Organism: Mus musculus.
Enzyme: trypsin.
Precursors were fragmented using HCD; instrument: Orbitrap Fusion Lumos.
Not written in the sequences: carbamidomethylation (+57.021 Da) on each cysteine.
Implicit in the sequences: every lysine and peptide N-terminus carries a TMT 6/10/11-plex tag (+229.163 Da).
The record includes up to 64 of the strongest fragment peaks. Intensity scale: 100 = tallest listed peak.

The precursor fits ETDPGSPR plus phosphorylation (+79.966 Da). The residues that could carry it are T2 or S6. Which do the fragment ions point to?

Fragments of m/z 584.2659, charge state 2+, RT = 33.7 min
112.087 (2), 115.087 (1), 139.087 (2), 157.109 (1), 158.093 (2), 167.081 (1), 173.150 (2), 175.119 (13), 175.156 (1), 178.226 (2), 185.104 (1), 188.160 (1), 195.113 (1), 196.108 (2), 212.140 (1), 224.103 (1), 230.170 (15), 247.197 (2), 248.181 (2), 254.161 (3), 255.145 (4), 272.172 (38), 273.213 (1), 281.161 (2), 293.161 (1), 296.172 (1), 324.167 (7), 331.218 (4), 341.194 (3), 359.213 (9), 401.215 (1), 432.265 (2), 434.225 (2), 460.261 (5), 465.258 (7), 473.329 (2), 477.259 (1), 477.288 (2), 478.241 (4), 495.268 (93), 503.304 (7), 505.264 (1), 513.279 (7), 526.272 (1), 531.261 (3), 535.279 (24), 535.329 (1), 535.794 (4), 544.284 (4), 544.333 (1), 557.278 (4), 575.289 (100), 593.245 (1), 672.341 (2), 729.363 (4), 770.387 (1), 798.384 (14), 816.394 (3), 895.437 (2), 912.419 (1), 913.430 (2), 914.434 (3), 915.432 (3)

The site is S6: ETDPGS(ph)PR. Take b2 at 460.261, b3 at 575.289 and b5 at 729.363: this evidence fits S6 and not T2.

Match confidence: secure
Fragment matches:
112.087,imm R-NH3
157.109,y1-H2O
158.093,y1-NH3
175.119,y1
230.170,intact tag
254.161,y2-H2O
255.145,y2-NH3
272.172,y2
331.218,a1
341.194,y3-H3PO4
359.213,b1
432.265,a2
460.261,b2
495.268,y5-H3PO4
535.279,precursor-H3PO4++
557.278,b3-H2O
575.289,b3
593.245,y5
672.341,b4
729.363,b5
798.384,b6-H3PO4
895.437,b7-H3PO4